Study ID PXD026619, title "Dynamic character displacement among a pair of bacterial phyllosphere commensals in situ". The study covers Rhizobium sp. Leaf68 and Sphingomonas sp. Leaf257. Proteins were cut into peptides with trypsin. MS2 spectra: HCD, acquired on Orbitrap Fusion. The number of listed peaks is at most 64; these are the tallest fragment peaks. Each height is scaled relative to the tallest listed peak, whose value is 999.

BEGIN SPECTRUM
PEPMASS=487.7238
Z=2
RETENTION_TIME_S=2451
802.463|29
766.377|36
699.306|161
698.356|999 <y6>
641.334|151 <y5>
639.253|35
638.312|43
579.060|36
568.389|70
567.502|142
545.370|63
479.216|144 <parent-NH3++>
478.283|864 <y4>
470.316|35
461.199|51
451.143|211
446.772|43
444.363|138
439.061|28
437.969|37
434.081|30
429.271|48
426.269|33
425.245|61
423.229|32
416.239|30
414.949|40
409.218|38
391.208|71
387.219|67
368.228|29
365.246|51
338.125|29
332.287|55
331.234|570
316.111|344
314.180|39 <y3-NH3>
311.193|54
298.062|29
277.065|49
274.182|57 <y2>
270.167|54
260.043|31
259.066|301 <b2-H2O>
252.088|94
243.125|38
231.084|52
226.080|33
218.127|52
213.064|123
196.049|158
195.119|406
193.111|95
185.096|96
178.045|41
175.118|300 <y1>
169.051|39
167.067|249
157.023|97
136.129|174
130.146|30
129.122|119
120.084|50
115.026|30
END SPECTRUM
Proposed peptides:
* EM(ox)GYFGVR (prob. 0.99)
Mods: oxidation on M2
Backbone bonds with an ion: 5 of 7
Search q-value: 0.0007
From protein: Pyruvate dehydrogenase [ubiquinone] (poxB, A0A7Y7US09)
Neutral mass: 973.433 Da